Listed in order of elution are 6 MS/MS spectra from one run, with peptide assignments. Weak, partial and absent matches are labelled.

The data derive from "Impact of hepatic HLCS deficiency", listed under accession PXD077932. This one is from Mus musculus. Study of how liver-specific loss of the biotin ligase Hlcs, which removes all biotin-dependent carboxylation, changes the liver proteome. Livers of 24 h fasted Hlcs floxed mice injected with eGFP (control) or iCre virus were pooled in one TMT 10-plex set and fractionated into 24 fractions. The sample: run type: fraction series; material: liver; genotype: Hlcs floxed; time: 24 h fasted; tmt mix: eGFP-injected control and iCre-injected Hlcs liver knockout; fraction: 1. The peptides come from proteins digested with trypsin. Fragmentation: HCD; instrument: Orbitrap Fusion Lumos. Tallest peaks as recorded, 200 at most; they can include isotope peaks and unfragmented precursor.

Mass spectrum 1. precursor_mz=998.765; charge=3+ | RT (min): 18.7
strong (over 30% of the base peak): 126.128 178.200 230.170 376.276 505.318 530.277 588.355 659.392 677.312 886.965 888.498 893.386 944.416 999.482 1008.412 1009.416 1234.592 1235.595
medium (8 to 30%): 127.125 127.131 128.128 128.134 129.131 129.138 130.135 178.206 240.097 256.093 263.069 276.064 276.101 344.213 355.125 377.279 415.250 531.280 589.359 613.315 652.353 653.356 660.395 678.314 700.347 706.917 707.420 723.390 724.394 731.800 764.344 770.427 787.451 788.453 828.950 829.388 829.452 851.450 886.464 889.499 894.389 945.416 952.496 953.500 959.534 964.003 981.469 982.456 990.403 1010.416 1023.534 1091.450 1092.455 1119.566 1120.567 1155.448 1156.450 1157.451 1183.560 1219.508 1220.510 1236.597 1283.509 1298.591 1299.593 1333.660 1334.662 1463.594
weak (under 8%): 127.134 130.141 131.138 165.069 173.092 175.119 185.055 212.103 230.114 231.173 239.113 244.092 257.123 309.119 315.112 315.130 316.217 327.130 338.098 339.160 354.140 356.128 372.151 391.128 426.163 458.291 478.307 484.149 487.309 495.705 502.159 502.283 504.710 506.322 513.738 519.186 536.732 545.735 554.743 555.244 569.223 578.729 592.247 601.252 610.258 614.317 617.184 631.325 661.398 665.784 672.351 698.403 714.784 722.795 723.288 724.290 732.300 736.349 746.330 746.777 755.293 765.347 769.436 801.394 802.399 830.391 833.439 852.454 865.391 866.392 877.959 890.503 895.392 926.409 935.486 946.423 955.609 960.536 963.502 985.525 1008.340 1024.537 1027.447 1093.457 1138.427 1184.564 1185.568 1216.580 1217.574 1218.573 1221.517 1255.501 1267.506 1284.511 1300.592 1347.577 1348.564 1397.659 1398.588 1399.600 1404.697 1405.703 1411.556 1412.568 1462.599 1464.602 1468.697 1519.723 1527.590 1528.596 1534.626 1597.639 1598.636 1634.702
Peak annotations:
  659.392 y(4)-CH4SO
  530.277 b(3)
  376.276 y(1)
  588.355 y(3)-CH4SO
  888.498 y(6)-CH4SO
  505.318 y(2)
  1234.592 y(9)-CH4SO
  1235.595 y(9)-CH4SO iso1
  126.128 reporter
  230.170 tag ion
  128.128 reporter
  1155.448 b(8)
  787.451 y(5)-CH4SO
  723.390 y(4)
  952.496 y(6)
  1298.591 y(9)
  1119.566 y(8)-CH4SO
  889.499 y(6)-CH4SO iso1
  660.395 y(4)-CH4SO iso1
  130.135 reporter
  652.353 y(3)
  724.394 y(4) iso1
  1120.567 y(8)-CH4SO iso1
  127.131 reporter
  959.534 y(7)-CH4SO
  1283.509 b(9)
  589.359 y(3)-CH4SO iso1
  1156.450 b(8) iso1
  1299.593 y(9) iso1
  531.280 b(3) iso1
  851.450 y(5)
  344.213 b(1)
  953.500 y(6) iso1
  1023.534 y(7)
  128.134 reporter
  415.250 b(2)
  129.138 reporter
  1334.662 y(10)-CH4SO iso1
  129.131 reporter
  1157.451 b(8) iso2
  127.125 reporter
  788.453 y(5)-CH4SO iso1
  377.279 y(1) iso1
  1236.597 y(9)-CH4SO iso2
  653.356 y(3) iso1
  1333.660 y(10)-CH4SO
  1183.560 y(8)
  661.398 y(4)-CH4SO iso2
  852.454 y(5) iso1
  960.536 y(7)-CH4SO iso1
  1024.537 y(7) iso1
  1284.511 b(9) iso1
  130.141 reporter
  890.503 y(6)-CH4SO iso2
  372.151 internal-QQD
  315.130 internal-QDA
  1519.723 y(12)-CH4SO
  131.138 reporter
  1184.564 y(8) iso1
  1300.592 y(9) iso2
  1397.659 y(10)
  502.283 a(3)
  487.309 y(2)-H2O
  1185.568 y(8) iso2
  1412.568 b(10) iso1
  506.322 y(2) iso1
  316.217 a(1)
  1597.639 b(12)
  1598.636 b(12) iso1
  1404.697 y(11)-CH4SO
  833.439 y(5)-H2O
  1405.703 y(11)-CH4SO iso1
  1411.556 b(10)
  231.173 tag ion iso1
  1138.427 b(8)-NH3
  127.134 reporter
  1468.697 y(11)
Proposed peptides:
- [+229.1629]-NADM[+31.9898]SEDMQQDAVDC[+57.0215]ATQAM[+15.9949]EK[+229.1629], probability 0.80
- [+229.1629]-NADMSEDM[+31.9898]QQDAVDC[+57.0215]ATQAM[+15.9949]EK[+229.1629], probability 0.10

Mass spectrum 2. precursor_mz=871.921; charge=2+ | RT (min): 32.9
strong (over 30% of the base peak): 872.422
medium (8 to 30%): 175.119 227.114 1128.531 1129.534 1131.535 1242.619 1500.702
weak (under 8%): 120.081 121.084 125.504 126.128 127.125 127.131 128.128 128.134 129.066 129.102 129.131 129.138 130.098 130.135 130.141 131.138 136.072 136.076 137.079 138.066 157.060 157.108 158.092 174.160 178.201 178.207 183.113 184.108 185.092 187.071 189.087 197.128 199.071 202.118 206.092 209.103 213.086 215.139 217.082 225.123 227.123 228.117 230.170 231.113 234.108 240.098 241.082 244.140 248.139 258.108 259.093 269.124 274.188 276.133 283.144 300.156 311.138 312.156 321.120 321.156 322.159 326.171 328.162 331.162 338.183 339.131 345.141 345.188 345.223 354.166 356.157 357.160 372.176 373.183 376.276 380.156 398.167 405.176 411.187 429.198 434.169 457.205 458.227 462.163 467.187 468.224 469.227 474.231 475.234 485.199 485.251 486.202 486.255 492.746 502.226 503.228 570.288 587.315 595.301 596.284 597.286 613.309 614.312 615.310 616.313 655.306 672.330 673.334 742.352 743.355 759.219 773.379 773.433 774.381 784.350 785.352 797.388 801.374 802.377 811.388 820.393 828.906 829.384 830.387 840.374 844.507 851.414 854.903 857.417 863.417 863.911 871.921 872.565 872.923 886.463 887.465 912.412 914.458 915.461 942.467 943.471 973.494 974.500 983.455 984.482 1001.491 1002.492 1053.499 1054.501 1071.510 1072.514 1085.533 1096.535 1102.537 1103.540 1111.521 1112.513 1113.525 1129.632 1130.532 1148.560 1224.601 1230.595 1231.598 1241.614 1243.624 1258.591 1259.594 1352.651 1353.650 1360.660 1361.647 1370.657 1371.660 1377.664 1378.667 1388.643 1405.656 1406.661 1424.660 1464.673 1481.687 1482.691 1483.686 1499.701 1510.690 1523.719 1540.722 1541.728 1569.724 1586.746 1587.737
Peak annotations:
  227.114 b(2)-NH3
  1128.531 y(9)
  175.119 y(1)
  801.374 b(7)
  802.377 b(7) iso1
  136.076 immonium Y
  356.157 b(3)-NH3
  942.467 y(7)
  1241.614 y(10)
  613.309 y(4)
  830.387 y(6) iso1
  120.081 immonium F
  829.384 y(6)
  502.226 b(4)
  321.156 y(2)-NH3
  914.458 b(8)
  614.312 y(4) iso1
  1258.591 b(11)
  915.461 b(8) iso1
  485.199 b(4)-NH3
  244.140 b(2)
  158.092 y(1)-NH3
  1377.664 a(12)
  283.144 internal-FY-CO
  474.231 a(4)
  1230.595 a(11)
  126.128 reporter
  259.093 internal-EE
  130.141 reporter
  773.379 a(7)
  1071.510 y(8)
  485.251 y(3)
  1001.491 b(9)
  468.224 y(3)-NH3
  130.135 reporter
  129.138 reporter
  774.381 a(7) iso1
  338.183 y(2)
  373.183 b(3)
  300.156 internal-ELG
  128.128 reporter
  1499.701 y(12)
  345.141 internal-SEQ
  1370.657 y(11)
  345.188 a(3)
  486.202 b(4)-NH3 iso1
  217.082 internal-SE
  187.071 internal-GE
  129.131 reporter
  672.330 b(6)
  357.160 b(3)-NH3 iso1
  886.463 a(8)
  742.352 y(5)
  228.117 b(2)-NH3 iso1
  887.465 a(8) iso1
  127.131 reporter
  131.138 reporter
  241.082 internal-EE-H2O
  311.138 internal-FY
  974.500 a(9) iso1
  127.125 reporter
  673.334 b(6) iso1
  128.134 reporter
  871.921 prec(2+)
  322.159 y(2)-NH3 iso1
  503.228 b(4) iso1
  475.234 a(4) iso1
  596.284 y(4)-NH3
  248.139 internal-QF-CO
  973.494 a(9)
  276.133 internal-QF
  1388.643 b(12)-NH3
  1405.656 b(12)
  469.227 y(3)-NH3 iso1
  486.255 y(3) iso1
  429.198 internal-EELG
  354.166 internal-EEL-H2O
  240.098 internal-EQ-H2O
  595.301 y(4)-H2O
  199.071 internal-SE-H2O
  1481.687 y(12)-H2O
  121.084 immonium F iso1
  157.108 y(1)-H2O
  137.079 immonium Y iso1
  1054.501 y(8)-H2O iso1
  458.227 internal-LSEQ
  1053.499 y(8)-H2O
  405.176 internal-EQF
  258.108 internal-EQ
  189.087 internal-SE-CO
  784.350 b(7)-NH3
  655.306 b(6)-NH3
  1352.651 y(11)-H2O
  372.176 internal-EEL
Proposed peptides:
- SREELGELSEQFYR, probability 0.99
Modified residues: none
Elemental formula: C75H115N21O27
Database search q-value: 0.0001

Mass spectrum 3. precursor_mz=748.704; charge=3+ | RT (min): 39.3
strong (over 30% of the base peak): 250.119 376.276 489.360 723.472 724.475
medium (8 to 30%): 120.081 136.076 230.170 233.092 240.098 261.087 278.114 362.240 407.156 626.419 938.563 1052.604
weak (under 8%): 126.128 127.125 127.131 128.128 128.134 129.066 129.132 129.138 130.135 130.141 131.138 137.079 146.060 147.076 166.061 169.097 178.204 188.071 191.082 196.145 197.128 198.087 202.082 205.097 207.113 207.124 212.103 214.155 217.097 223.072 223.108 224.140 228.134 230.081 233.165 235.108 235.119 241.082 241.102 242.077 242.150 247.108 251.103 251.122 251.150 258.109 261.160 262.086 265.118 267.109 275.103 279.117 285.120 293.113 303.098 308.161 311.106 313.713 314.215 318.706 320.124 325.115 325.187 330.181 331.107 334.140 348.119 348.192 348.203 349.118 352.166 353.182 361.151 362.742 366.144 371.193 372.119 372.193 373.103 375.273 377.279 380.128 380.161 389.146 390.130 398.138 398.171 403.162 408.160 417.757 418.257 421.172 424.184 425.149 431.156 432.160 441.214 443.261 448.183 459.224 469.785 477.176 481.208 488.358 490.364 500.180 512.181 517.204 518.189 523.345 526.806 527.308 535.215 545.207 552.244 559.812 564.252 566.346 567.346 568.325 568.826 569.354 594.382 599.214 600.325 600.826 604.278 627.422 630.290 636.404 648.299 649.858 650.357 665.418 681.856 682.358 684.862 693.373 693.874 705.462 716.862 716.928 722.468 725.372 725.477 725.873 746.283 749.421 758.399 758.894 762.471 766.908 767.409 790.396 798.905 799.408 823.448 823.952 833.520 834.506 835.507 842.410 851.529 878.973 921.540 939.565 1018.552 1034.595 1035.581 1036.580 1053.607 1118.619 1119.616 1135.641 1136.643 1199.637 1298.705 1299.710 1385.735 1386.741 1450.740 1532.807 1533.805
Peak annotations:
  723.472 y(4)
  250.119 a(2)
  489.360 y(2)
  376.276 y(1)
  724.475 y(4) iso1
  136.076 immonium Y
  626.419 y(3)
  278.114 b(2)
  407.156 b(3)
  261.087 b(2)-NH3
  233.092 internal-SY-H2O
  240.098 internal-EQ-H2O
  120.081 immonium F
  938.563 y(6)
  362.240 y(4)(2+)
  1052.604 y(7)
  230.170 tag ion
  235.119 internal-PH
  126.128 reporter
  258.109 internal-EQ
  490.364 y(2) iso1
  834.506 y(5)-NH3
  1135.641 y(8)-CH4SO
  129.138 reporter
  128.128 reporter
  313.713 y(3)(2+)
  627.422 y(3) iso1
  377.279 y(1) iso1
  127.125 reporter
  693.373 y(10)-CH4SO(2+)
  390.130 b(3)-NH3
  130.141 reporter
  129.132 reporter
  131.138 reporter
  251.122 a(2) iso1
  353.182 internal-EQL-H2O
  127.131 reporter
  535.215 b(4)
  1053.607 y(7) iso1
  251.103 internal-SY
  128.134 reporter
  766.908 y(11)-CH4SO(2+)
  214.155 internal-QL-CO
  939.565 y(6) iso1
  568.325 y(8)-CH4SO(2+)
  767.409 y(11)-CH4SO(2+) iso1
  293.113 internal-YE
  223.108 internal-SY-CO
  693.874 y(10)-CH4SO(2+) iso1
  380.161 internal-FSY-H2O
  130.135 reporter
  421.172 internal-YEQ
  262.086 internal-M[+15.9949]N
  389.146 b(3)-H2O
  650.357 y(9)-CH4SO(2+) iso1
  1385.735 y(10)-CH4SO
  649.858 y(9)-CH4SO(2+)
  1136.643 y(8)-CH4SO iso1
  600.325 y(8)(2+)
  265.118 internal-YE-CO
  851.529 y(5)
  242.150 internal-QL
  408.160 b(3) iso1
  233.165 internal-LF-CO
  311.106 internal-YM[+15.9949]
  1298.705 y(9)-CH4SO
  725.873 y(10)(2+) iso1
  835.507 y(5)-NH3 iso1
  1035.581 y(7)-NH3
  681.856 y(9)(2+)
  235.108 internal-FS
  798.905 y(11)(2+)
  600.826 y(8)(2+) iso1
  279.117 b(2) iso1
  398.138 internal-SYM[+15.9949]
  417.757 y(5)-NH3(2+)
  705.462 y(4)-H2O
  725.372 y(10)(2+)
  362.742 y(4)(2+) iso1
  799.408 y(11)(2+) iso1
  207.124 internal-PH-CO
  330.181 internal-LFS-H2O
  545.207 internal-FSYM[+15.9949]
  568.826 y(8)-CH4SO(2+) iso1
  349.118 internal-M[+15.9949]NS
  261.160 internal-LF
  1386.741 y(10)-CH4SO iso1
  512.181 internal-SYM[+15.9949]N
  371.193 internal-EQL
  518.189 b(4)-NH3
  648.299 b(5)
  725.477 y(4) iso2
  526.806 y(7)(2+)
  137.079 immonium Y iso1
  517.204 b(4)-H2O
  207.113 internal-FS-CO
  217.097 internal-FS-H2O
  275.103 internal-YE-H2O
  202.082 internal-NS
  716.862 y(10)-NH3(2+)
  1036.580 y(7)-NH3 iso1
  1532.807 y(11)-CH4SO
  1299.710 y(9)-CH4SO iso1
  477.176 internal-M[+15.9949]NSQ
  380.128 internal-SYM[+15.9949]-H2O
  469.785 y(6)(2+)
  314.215 y(3)(2+) iso1
  1199.637 y(8)
  682.358 y(9)(2+) iso1
  527.308 y(7)(2+) iso1
  403.162 internal-YEQ-H2O
  1533.805 y(11)-CH4SO iso1
  425.149 internal-YM[+15.9949]N
  241.102 internal-EQ-H2O iso1
  251.150 internal-HL
  418.257 y(5)-NH3(2+) iso1
  1034.595 y(7)-H2O
  790.396 y(11)-NH3(2+)
  331.107 internal-M[+15.9949]NS-H2O
  348.203 internal-PHL
  348.192 internal-LFS
  398.171 internal-FSY
  630.290 b(5)-H2O
  921.540 y(6)-NH3
Proposed peptides:
- NYEQLFSYM[+15.9949]NSQPHLK[+229.1629], probability 0.99
Modified residues: oxidation on M9 and a TMT 6/10/11-plex tag on K16
Elemental formula: C98[13C]4H151N24[15N]O30S
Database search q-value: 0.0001

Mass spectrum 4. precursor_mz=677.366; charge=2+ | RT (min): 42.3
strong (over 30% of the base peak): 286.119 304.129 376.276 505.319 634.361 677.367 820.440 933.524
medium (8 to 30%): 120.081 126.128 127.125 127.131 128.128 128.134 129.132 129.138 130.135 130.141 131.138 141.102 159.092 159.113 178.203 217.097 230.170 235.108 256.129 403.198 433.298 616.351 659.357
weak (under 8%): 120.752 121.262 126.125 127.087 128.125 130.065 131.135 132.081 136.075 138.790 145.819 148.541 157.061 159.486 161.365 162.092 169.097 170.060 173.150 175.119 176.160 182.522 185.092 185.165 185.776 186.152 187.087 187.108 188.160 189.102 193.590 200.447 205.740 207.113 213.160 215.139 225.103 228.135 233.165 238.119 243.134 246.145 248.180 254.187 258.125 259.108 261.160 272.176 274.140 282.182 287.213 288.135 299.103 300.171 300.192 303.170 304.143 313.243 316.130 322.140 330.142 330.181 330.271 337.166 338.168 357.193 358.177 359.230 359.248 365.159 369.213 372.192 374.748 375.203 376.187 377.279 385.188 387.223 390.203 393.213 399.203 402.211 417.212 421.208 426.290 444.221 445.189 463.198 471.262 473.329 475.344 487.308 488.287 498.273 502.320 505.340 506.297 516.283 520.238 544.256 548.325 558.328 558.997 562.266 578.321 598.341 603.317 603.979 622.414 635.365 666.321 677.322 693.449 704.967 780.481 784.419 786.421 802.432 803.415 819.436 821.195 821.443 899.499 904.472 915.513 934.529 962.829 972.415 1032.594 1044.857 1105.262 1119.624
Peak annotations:
  820.440 y(4)
  634.361 y(3)
  677.367 prec(2+)
  505.319 y(2)
  304.129 b(3)-H2O
  376.276 y(1)
  933.524 y(5)
  230.170 tag ion
  120.081 immonium F
  129.138 reporter
  126.128 reporter
  130.141 reporter
  130.135 reporter
  131.138 reporter
  128.128 reporter
  217.097 b(2)-H2O
  127.131 reporter
  128.134 reporter
  235.108 b(2)
  616.351 y(3)-H2O
  159.092 immonium W
  159.113 internal-SV-CO
  256.129 internal-SSV-H2O
  403.198 b(4)-H2O
  127.125 reporter
  129.132 reporter
  207.113 a(2)
  274.140 internal-SSV
  393.213 a(4)
  487.308 y(2)-H2O
  322.140 b(3)
  187.108 internal-SV
  300.171 internal-LW
  272.176 internal-LW-CO
  1032.594 y(6)
  821.443 y(4) iso1
  213.160 internal-VL
  185.165 internal-VL-CO
  402.211 y(4)-NH3(2+)
  1119.624 y(7)
  803.415 y(4)-NH3
  282.182 internal-SVL-H2O
  169.097 internal-SV-H2O
  316.130 internal-WE
  300.192 internal-SVL
  934.529 y(5) iso1
  802.432 y(4)-H2O
  288.135 internal-WE-CO
  387.223 internal-SSVL
  421.208 b(4)
  488.287 y(2)-NH3
  377.279 y(1) iso1
  915.513 y(5)-H2O
  516.283 b(5)-H2O
  359.248 y(1)-NH3
  635.365 y(3) iso1
  126.125 reporter
  131.135 reporter
  128.125 reporter
Proposed peptides:
- FSSVLWEEK[+229.1629], probability 0.99
Modified residues: a TMT 6/10/11-plex tag on K9
Elemental formula: C61[13C]4H97N12[15N]O18
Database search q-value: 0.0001

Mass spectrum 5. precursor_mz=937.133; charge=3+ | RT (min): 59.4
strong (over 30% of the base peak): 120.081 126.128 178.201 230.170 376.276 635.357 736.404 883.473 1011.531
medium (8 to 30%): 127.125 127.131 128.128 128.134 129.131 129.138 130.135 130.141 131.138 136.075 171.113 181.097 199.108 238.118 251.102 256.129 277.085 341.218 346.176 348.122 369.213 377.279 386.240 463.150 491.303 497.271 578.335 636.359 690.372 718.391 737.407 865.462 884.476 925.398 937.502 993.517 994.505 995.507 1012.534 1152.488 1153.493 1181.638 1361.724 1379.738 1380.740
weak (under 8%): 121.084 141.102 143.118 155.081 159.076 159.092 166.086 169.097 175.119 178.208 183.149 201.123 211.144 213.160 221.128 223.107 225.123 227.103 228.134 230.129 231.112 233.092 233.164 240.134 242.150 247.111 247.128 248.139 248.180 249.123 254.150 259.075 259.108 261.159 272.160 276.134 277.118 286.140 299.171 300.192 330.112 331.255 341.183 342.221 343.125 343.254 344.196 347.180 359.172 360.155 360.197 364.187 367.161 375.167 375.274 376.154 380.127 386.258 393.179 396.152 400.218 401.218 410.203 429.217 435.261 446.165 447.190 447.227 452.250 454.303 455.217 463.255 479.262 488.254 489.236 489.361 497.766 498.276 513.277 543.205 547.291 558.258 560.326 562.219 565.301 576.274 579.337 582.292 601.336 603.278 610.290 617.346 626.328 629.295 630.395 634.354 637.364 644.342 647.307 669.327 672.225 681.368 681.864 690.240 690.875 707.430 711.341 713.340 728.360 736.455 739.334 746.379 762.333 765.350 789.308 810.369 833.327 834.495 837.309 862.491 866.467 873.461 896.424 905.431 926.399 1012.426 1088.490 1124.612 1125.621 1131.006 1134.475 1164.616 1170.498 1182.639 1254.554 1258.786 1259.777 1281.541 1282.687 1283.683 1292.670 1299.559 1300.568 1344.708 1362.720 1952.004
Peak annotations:
  736.404 y(5)
  635.357 y(4)
  376.276 y(1)
  883.473 y(6)
  120.081 immonium F
  230.170 tag ion
  1011.531 y(7)
  126.128 reporter
  884.476 y(6) iso1
  238.118 internal-PTG-H2O
  1379.738 y(11)
  578.335 y(3)
  256.129 internal-PTG
  130.135 reporter
  491.303 y(2)
  128.128 reporter
  737.407 y(5) iso1
  994.505 y(7)-NH3
  497.271 internal-PTGLQ
  130.141 reporter
  127.131 reporter
  346.176 b(3)-H2O
  369.213 internal-LPTG
  129.138 reporter
  636.359 y(4) iso1
  128.134 reporter
  1152.488 b(11)-H2O
  1380.740 y(11) iso1
  1181.638 y(9)
  171.113 internal-GL
  131.138 reporter
  129.131 reporter
  136.075 immonium Y
  377.279 y(1) iso1
  199.108 internal-PT
  1012.534 y(7) iso1
  127.125 reporter
  348.122 internal-M[+15.9949]EA
  865.462 y(6)-H2O
  181.097 internal-PT-H2O
  277.085 internal-M[+15.9949]E
  690.372 y(11)(2+)
  463.150 internal-M[+15.9949]EAD
  1361.724 y(11)-H2O
  1153.493 b(11)-H2O iso1
  925.398 b(8)
  993.517 y(7)-H2O
  251.102 b(2)
  718.391 y(5)-H2O
  995.507 y(7)-NH3 iso1
  1282.687 y(10)
  810.369 b(7)
  376.154 internal-VM[+15.9949]E
  1124.612 y(8)
  299.171 internal-GLQ
  143.118 internal-GL-CO
  435.261 a(4)
  231.112 internal-TF-H2O
  617.346 y(4)-H2O
  1362.720 y(11)-H2O iso1
  242.150 internal-LQ
  233.092 b(2)-H2O
  1170.498 b(11)
  247.111 internal-VM[+15.9949]
  739.334 b(6)
  1182.639 y(9) iso1
  463.255 b(4)
  644.342 internal-PTGLQF
  610.290 b(5)
  248.139 internal-QF-CO
  498.276 internal-PTGLQ iso1
  690.875 y(11)(2+) iso1
  272.160 internal-TGL
  579.337 y(3) iso1
  221.128 internal-TF-CO
  364.187 b(3)
  121.084 immonium F iso1
  926.399 b(8) iso1
  211.144 internal-LP
  233.164 internal-FL-CO
  183.149 internal-LP-CO
  1012.426 b(9)
  249.123 internal-TF
  201.123 internal-SL
  330.112 internal-M[+15.9949]EA-H2O
  400.218 internal-TGLQ
  681.368 y(11)-H2O(2+)
  447.190 internal-VM[+15.9949]EA
  1299.559 b(12)-H2O
  159.076 internal-GT
  1164.616 y(9)-NH3
  489.236 internal-LVM[+15.9949]E
  681.864 y(11)-H2O(2+) iso1
  1283.683 y(10) iso1
  276.134 internal-QF
  560.326 y(3)-H2O
  360.197 internal-LVM[+15.9949]
  300.192 internal-SLV
  254.150 internal-TGL-H2O
  393.179 internal-SGTF
  866.467 y(6)-H2O iso1
  447.227 internal-SLVM[+15.9949]
  347.180 b(3)-H2O iso1
  223.107 a(2)
  261.159 internal-FL
  637.364 y(4) iso2
  259.075 internal-M[+15.9949]E-H2O
  582.292 a(5)
  1300.568 b(12)-H2O iso1
  213.160 internal-LV
  711.341 a(6)
  1125.621 y(8) iso1
Proposed peptides:
- YSLVM[+15.9949]EADSGTFLPTGLQFTGSDK[+229.1629], probability 0.99
Modified residues: oxidation on M5 and a TMT 6/10/11-plex tag on K24
Elemental formula: C122[13C]4H194N27[15N]O42S
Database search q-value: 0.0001

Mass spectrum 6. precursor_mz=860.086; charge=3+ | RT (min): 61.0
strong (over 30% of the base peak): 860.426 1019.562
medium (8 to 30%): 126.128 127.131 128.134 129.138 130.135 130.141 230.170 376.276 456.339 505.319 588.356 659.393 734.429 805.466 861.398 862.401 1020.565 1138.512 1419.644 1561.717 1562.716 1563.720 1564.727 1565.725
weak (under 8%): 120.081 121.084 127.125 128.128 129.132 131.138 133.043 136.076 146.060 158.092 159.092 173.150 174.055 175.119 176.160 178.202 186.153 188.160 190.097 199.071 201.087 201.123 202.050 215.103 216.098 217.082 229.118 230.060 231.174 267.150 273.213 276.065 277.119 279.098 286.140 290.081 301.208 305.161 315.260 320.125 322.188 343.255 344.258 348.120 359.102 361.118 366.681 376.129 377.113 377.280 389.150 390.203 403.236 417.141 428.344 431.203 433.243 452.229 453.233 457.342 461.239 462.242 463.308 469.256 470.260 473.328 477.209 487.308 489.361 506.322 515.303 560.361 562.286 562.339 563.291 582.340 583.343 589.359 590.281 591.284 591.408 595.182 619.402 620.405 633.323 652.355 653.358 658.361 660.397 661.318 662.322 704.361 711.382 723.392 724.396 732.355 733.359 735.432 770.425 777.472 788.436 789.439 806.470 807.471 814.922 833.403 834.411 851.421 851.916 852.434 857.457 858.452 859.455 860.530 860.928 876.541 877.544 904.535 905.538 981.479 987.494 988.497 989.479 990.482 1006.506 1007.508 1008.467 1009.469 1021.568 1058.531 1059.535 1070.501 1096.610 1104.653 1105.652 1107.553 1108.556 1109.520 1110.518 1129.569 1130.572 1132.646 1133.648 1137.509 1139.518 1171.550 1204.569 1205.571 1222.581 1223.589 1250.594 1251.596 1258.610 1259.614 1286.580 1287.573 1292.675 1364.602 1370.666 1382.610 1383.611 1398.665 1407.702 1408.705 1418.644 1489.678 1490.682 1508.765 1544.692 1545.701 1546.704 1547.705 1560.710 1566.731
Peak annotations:
  1019.562 b(7)
  734.429 b(4)
  805.466 b(5)
  1020.565 b(7) iso1
  230.170 tag ion
  376.276 y(1)
  659.393 y(4)-CH4SO
  126.128 reporter
  130.135 reporter
  127.131 reporter
  505.319 y(2)
  129.138 reporter
  128.134 reporter
  456.339 b(2)
  130.141 reporter
  588.356 y(3)-CH4SO
  735.432 b(4) iso1
  128.128 reporter
  806.470 b(5) iso1
  904.535 b(6)
  343.255 b(1)
  1132.646 b(8)
  788.436 y(5)-CH4SO
  723.392 y(4)
  652.355 y(3)
  619.402 b(3)
  131.138 reporter
  127.125 reporter
  1222.581 y(8)-CH4SO
  905.538 b(6) iso1
  129.132 reporter
  852.434 y(5)
  1107.553 y(7)-CH4SO
  1133.648 b(8) iso1
  1006.506 y(6)-CH4SO
  1382.610 y(9)-CH4SO
  660.397 y(4)-CH4SO iso1
  133.043 immonium C(cam)
  1223.589 y(8)-CH4SO iso1
  1021.568 b(7) iso2
  789.439 y(5)-CH4SO iso1
  359.102 internal-C[+57.0215]DT-H2O
  377.280 y(1) iso1
  377.113 internal-C[+57.0215]DT
  315.260 a(1)
  1407.702 b(10)
  457.342 b(2) iso1
  231.174 tag ion iso1
  589.359 y(3)-CH4SO iso1
  1383.611 y(9)-CH4SO iso1
  506.322 y(2) iso1
  724.396 y(4) iso1
  136.076 immonium Y
  876.541 a(6)
  1408.705 b(10) iso1
  487.308 y(2)-H2O
  1070.501 y(6)
  428.344 a(2)
  1108.556 y(7)-CH4SO iso1
  348.120 internal-EAM[+15.9949]
  1104.653 a(8)
  620.405 b(3) iso1
  653.358 y(3) iso1
  1007.508 y(6)-CH4SO iso1
  286.140 internal-DAV
  1105.652 a(8) iso1
  344.258 b(1) iso1
  1171.550 y(7)
  807.471 b(5) iso2
  777.472 a(5)
  595.182 internal-C[+57.0215]DTW[+31.9898]
  591.408 a(3)
  159.092 immonium W
  1286.580 y(8)
  389.150 internal-DIC[+57.0215]
  1508.765 b(11)
  877.544 a(6) iso1
  1292.675 b(9)
  1287.573 y(8) iso1
Proposed peptides:
- [+229.1629]-LIYDAVDIC[+57.0215]DTW[+31.9898]EAM[+15.9949]EK[+229.1629], probability 0.90
Modified residues: a TMT 6/10/11-plex tag on the N-terminus, carbamidomethylation on C9, dioxidation on W12, oxidation on M15 and a TMT 6/10/11-plex tag on K17
Elemental formula: C107[13C]8H178N22[15N]2O38S2
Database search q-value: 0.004